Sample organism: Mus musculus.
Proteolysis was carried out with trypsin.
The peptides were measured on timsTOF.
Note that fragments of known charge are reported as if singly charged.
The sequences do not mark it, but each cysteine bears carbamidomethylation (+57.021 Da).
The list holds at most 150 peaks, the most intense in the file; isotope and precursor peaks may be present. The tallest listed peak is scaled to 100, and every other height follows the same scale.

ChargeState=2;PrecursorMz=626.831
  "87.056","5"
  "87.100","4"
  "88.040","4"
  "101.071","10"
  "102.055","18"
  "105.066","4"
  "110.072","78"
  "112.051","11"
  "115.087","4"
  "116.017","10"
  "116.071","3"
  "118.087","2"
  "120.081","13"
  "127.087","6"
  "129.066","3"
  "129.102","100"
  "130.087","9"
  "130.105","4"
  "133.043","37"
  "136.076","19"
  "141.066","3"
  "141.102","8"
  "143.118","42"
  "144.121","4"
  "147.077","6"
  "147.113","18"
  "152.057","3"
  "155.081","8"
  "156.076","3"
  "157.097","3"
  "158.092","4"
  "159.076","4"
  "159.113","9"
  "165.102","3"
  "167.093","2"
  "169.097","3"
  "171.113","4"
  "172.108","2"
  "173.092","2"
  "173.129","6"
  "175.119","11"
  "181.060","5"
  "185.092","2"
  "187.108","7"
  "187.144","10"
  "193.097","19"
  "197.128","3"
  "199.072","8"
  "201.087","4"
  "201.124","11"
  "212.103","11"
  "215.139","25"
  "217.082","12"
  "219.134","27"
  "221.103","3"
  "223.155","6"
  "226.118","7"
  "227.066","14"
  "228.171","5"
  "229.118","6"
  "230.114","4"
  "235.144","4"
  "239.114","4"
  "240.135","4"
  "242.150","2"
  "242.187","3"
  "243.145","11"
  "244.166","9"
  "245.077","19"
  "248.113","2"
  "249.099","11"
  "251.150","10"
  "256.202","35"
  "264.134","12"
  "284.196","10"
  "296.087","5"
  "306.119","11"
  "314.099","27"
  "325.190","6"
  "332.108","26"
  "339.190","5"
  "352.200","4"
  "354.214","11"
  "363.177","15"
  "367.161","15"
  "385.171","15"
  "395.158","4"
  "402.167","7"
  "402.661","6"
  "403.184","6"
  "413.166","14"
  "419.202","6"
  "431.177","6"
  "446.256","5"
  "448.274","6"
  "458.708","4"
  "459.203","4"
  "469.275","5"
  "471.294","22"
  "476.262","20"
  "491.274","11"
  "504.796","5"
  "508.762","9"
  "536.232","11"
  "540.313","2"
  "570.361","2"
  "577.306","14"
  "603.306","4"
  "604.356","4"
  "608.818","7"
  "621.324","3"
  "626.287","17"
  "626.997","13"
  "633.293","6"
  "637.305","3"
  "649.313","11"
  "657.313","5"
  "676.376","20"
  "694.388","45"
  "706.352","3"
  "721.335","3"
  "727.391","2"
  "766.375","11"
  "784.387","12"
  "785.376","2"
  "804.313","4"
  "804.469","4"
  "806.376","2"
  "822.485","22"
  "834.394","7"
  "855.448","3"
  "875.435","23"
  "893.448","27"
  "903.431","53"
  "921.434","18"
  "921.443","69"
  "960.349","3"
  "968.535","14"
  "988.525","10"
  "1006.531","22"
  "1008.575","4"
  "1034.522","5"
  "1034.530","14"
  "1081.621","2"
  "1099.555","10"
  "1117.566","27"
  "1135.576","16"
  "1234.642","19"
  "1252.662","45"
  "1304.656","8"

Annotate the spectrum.
118.09: y1, 219.13: y2, 469.28: y4, 540.31: y5, 694.39: y7, 822.49: y8, 1008.58: y10, 504.80: y10^2, 245.08: b2, 332.11: b3, 431.18: b4, 784.39: b8, 921.44: b9, 1034.53: b10, 1135.58: b11, 201.12: y2-H2O, 676.38: y7-H2O, 804.47: y8-H2O, 227.07: b2-H2O, 314.10: b3-H2O, 413.17: b4-H2O, 766.38: b8-H2O, 903.43: b9-H2O, 508.76: b10-H2O^2, 1117.57: b11-H2O, 102.06: a1, 217.08: a2, 403.18: a4, 893.45: a9, 1006.53: a10, 1252.66: precursor, 226.12: int(PGA), 352.20: int(HLT), 354.21: int(KPGA), 363.18: int(PGAH), 476.26: int(PGAHL), 577.31: int(PGAHLT), 88.04: immonium D, 110.07: immonium H

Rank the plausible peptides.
{"EDSVKPGAHLTV": 0.99}